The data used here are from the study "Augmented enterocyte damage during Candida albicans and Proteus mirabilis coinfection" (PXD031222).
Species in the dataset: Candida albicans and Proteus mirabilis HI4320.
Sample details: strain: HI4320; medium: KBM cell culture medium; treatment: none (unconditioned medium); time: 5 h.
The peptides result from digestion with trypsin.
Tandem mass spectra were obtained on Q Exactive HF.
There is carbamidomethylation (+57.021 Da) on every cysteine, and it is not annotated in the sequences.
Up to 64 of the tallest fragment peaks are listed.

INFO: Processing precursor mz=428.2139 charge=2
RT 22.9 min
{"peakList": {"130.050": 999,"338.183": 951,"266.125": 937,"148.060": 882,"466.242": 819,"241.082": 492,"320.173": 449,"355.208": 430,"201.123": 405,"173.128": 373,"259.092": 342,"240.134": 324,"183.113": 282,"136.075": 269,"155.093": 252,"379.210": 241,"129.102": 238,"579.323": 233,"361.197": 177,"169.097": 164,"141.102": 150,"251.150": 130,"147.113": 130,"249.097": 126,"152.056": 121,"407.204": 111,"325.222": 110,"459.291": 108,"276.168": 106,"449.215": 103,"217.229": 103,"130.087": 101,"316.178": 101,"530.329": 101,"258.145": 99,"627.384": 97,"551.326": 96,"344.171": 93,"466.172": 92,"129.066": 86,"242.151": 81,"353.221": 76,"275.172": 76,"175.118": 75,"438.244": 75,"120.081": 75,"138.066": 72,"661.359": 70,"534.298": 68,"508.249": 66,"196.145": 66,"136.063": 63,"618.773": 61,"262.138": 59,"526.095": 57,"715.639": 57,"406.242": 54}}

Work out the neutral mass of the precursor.
Applying (m/z − 1.00728) × 2 yields 854.413 Da.

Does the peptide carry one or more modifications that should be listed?
None.

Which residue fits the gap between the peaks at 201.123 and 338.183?
Gap 137.060: histidine (H), residue mass 137.059.

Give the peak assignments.
148.06 y1 | 201.12 b2 | 338.18 b3 | 466.24 b4 | 579.32 b5 | 130.05 y1-H2O | 259.09 y2-H2O | 183.11 b2-H2O | 320.17 b3-H2O | 449.22 b4-NH3 | 173.13 a2 | 438.24 a4 | 551.33 a5 | 242.15 QL internal | 251.15 LH internal | 266.13 HQ internal | 379.21 LHQ internal | 508.25 HQLE internal

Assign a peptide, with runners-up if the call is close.
SLHQLEE
Reliability: high, 90%
Close rivals: n/a